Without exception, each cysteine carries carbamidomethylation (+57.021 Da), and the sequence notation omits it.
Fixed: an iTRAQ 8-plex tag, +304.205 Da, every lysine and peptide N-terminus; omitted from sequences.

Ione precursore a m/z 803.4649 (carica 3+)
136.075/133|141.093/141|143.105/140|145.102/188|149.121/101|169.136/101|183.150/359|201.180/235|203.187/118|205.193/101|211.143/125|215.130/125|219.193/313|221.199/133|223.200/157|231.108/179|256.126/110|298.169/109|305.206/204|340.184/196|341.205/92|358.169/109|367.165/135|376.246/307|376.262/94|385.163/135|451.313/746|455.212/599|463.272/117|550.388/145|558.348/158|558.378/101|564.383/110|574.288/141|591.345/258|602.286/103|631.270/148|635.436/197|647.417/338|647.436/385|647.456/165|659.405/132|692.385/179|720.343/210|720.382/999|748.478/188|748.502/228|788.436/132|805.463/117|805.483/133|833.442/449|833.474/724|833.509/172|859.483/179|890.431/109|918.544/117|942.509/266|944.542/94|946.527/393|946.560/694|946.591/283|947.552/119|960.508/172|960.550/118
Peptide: ASQELIPIEDFITPVK, firm
Explained intensity: 39%
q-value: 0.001
Species: Felis catus
Annotated peaks: internal PIE 340.184; b(1) 376.246; y(1) 451.313; internal PIED 455.212; y(2) 550.388; b(3) 591.345; y(3) 647.436; a(4) 692.385; b(4) 720.382; y(4) 748.478; b(5) 833.474; b(6) 946.560

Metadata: The sample analysed here came from Felis catus. Experimental condition: time: 7 days post-infection. The proteins underwent trypsin digestion. Instrument = TripleTOF 5600.